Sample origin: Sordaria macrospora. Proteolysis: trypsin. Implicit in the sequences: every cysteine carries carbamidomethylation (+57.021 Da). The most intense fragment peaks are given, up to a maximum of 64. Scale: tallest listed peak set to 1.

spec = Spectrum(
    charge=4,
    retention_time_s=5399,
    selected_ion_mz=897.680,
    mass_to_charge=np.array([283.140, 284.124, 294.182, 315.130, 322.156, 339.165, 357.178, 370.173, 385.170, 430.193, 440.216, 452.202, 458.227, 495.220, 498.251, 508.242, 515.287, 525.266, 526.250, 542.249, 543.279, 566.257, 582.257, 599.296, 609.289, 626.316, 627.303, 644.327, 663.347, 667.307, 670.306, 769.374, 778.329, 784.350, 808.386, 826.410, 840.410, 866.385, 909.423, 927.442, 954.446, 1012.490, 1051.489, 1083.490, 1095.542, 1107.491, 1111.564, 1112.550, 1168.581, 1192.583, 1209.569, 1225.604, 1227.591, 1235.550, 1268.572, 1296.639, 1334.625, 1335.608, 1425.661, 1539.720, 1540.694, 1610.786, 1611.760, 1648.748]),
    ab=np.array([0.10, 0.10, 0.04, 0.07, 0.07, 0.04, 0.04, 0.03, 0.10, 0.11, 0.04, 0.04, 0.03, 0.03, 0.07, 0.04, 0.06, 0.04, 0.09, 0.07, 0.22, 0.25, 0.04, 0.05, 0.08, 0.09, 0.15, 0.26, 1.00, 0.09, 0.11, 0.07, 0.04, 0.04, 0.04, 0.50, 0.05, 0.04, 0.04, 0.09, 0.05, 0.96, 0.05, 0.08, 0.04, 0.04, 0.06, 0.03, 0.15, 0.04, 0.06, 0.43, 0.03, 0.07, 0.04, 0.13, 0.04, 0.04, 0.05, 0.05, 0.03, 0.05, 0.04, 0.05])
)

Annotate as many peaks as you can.
y2 +FK 294.182; y6 663.347; y7 +Y 826.410; y8 +W 1012.490; y9 +V 1111.564; y10 +G 1168.581; y11 +G 1225.604; y12 +A 1296.639; y14 +NE 1539.720; b4 430.193; b5 +I 543.279; b6 +T 644.327; b9 +PAD 927.442; b11 +PA 1095.542; b12 +N 1209.569; b5-H2O 525.266; b5-NH3 526.250; b6-H2O 626.316; b6-NH3 627.303; b9-H2O 909.423; internal PAN 283.140; internal PAD 284.124; internal ANE 315.130; internal ENI-H2O 339.165; internal ENI 357.178; internal PNSA 370.173; internal TPAD 385.170; internal ENIT 458.227; internal PANPD 495.220; internal PDSIE 542.249; internal PADPAN 566.257; internal PANPDS 582.257; internal PDSIEQ 670.306

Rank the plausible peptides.
SVENITPADPANPDSIEQVANEAGGVWYPNSAFK, almost certain